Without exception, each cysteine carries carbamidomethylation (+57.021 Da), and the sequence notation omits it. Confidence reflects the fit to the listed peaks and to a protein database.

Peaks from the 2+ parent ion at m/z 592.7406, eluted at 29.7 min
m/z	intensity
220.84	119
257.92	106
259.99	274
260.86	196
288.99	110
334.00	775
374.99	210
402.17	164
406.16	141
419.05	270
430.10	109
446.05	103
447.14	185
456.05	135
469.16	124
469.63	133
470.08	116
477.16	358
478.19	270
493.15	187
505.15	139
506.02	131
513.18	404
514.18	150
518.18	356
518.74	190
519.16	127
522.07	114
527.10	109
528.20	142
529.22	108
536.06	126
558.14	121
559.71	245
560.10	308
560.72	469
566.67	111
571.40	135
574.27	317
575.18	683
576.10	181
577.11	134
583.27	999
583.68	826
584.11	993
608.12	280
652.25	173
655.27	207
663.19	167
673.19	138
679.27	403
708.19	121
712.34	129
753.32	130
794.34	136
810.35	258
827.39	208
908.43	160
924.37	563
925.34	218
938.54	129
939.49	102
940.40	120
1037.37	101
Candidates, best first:
1. MENM[Oxidation]ADAMQK | uncertain, 45%
2. MENMADAM[Oxidation]QK | outside chance, 30%
3. M[Oxidation]ENMADAMQK | outside chance, 20%
Same sequence; the site is what is uncertain.
Precursor neutral mass: 1183.467 Da
Fragment assignments (best match): [(374.99, "b3"), (406.16, "y3"), (477.16, "y4"), (505.15, "b4-NH3"), (522.07, "b4"), (527.10, "y9(2+)"), (575.18, "b5-H2O or y5-NH3"), (583.27, "prec-H2O(2+)"), (663.19, "y6"), (708.19, "b6"), (810.35, "y7"), (924.37, "y8"), (925.34, "y8 13C")]

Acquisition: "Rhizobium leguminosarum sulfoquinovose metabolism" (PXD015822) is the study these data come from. The sample analysed here came from Rhizobium cf. leguminosarum. Recorded for this sample: material: whole cell lysate; treatment: sulfoquinovose. The enzyme used for digestion was trypsin. Spectra were recorded on LTQ Orbitrap Elite using CID fragmentation. Low-resolution MS/MS; allow 0.5 m/z on fragment masses.